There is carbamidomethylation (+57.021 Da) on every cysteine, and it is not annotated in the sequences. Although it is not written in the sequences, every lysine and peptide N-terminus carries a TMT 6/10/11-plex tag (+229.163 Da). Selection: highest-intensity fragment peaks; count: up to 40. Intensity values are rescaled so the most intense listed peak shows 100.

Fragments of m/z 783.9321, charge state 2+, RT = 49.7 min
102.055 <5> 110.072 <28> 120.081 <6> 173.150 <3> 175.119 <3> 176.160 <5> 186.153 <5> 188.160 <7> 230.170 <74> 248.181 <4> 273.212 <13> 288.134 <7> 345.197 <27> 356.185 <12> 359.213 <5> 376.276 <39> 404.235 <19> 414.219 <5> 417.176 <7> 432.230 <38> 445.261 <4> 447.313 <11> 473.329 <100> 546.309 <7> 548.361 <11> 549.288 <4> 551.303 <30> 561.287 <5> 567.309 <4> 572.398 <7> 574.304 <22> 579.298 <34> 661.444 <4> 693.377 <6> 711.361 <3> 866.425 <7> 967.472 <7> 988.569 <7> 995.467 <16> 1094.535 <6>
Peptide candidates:
* DSFPW[Trp->Kynurenin]EVPK	0.90
PTMs: oxidation to kynurenine on W5
Calculated mass: 1565.8495 Da
Error: +0.1 ppm
Explained intensity: 74%
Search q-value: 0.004
Protein: S-adenosylmethionine synthase isoform type-2 (Mat2a, Q3THS6)
Location: 383-391
Precursor neutral mass: 1565.850 Da
Order not fixed by the main ion series: P4-W5
Peaks accounted for: {"102.055": "immonium E", "120.081": "immonium F", "230.170": "cleaved tag", "288.134": "PW[Trp->Kynurenin] internal", "345.197": "b1", "376.276": "y1", "404.235": "a2", "414.219": "b2-H2O", "417.176": "PW[Trp->Kynurenin]E internal", "432.230": "b2", "473.329": "y2", "551.303": "a3", "561.287": "b3-H2O", "572.398": "y3", "579.298": "b3", "866.425": "b5", "967.472": "a6", "988.569": "y6", "995.467": "b6", "1094.535": "b7"}

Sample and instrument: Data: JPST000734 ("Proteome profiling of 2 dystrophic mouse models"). Material from Mus musculus was analysed. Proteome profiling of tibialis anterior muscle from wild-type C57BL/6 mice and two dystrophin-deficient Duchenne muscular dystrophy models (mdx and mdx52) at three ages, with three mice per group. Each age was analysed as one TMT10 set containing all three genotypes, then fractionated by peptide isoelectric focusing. Sample details: strain: C57BL/6 background; material: tibialis anterior muscle; health: mixed: healthy and Duchenne muscular dystrophy models; time: 80 weeks of age; multiplexed genotypes: wild type, mdx, mdx52 (3 mice each); fraction: IEF fraction 35. Proteolysis was carried out with trypsin. Acquired on Q Exactive with HCD.